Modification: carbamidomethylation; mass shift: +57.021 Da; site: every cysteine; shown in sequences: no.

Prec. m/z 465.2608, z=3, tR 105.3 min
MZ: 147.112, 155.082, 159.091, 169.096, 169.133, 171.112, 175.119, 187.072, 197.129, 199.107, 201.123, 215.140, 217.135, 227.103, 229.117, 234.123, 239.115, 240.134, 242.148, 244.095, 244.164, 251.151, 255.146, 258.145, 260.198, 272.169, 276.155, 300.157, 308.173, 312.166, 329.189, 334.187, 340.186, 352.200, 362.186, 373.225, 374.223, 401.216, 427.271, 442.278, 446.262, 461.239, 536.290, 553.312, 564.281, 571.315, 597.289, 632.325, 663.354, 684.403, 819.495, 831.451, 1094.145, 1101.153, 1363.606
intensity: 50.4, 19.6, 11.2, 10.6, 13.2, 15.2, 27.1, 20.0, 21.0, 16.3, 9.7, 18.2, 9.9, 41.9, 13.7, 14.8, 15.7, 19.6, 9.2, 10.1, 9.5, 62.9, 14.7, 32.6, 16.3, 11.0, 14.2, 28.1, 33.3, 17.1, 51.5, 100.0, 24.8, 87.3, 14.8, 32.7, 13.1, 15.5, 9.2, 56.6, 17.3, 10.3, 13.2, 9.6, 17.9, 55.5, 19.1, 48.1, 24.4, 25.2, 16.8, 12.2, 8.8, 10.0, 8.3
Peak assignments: y1 at 175.119, y2 at 272.169, y3 at 329.189, y4 at 442.278, y5 at 571.315, y6 at 684.403, b2 at 229.117, b3 at 300.157, b6 at 597.289, y2-NH3 at 255.146, y3-NH3 at 312.166, y5-H2O at 553.312, y6-NH3^2 at 334.187, y12-NH3^2 at 632.325, a2 at 201.123, int(AAP) at 240.134, int(PEL) at 340.186
Proposed sequence: IDAAPELLELGPR
Estimated confidence: confident
Chemical formula: C62H104N16O20; Monoisotopic mass: 1392.7613 Da; Mass error: -0.5 ppm; Bonds covered: 9 of 12; Protein: GTPase HflX (hflX, Q1LLJ7); Location: 323-335; Taxon: Cupriavidus metallidurans; Observed mass: 1392.761 Da; Residues the ladder does not order: I1-D2, A4-E6

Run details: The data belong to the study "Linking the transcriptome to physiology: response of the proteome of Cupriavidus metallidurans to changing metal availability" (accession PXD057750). Sample source (organism): Cupriavidus metallidurans CH34. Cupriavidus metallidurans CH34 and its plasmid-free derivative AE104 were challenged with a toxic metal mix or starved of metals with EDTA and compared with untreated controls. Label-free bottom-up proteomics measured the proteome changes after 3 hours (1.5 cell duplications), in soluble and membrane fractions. Sample conditions: medium: Tris-buffered mineral salt medium with sodium gluconate. Proteolysis: trypsin. Spectra were recorded on Orbitrap Exploris 480 using HCD fragmentation.